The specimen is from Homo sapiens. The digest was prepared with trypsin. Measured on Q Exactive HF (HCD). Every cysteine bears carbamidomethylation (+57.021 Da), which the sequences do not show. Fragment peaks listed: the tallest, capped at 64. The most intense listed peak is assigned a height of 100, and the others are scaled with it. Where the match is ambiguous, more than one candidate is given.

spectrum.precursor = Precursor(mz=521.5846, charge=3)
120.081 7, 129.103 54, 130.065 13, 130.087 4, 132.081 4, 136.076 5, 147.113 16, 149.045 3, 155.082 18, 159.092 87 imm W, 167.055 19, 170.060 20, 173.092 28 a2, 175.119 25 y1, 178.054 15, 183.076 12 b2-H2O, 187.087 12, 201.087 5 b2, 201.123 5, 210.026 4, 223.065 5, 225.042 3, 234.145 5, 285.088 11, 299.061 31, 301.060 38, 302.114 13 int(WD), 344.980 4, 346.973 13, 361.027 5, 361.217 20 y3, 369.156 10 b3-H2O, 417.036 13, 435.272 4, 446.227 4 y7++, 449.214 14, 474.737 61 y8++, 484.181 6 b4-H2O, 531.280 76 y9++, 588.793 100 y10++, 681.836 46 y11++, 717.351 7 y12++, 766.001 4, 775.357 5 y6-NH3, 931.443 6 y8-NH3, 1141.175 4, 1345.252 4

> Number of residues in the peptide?
Residue count: 13.

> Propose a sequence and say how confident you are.
EAWDLGVCRDSVR (high, 99%)

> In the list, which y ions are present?
y1, y3, y7, y8, y9, y10, y11 and y12.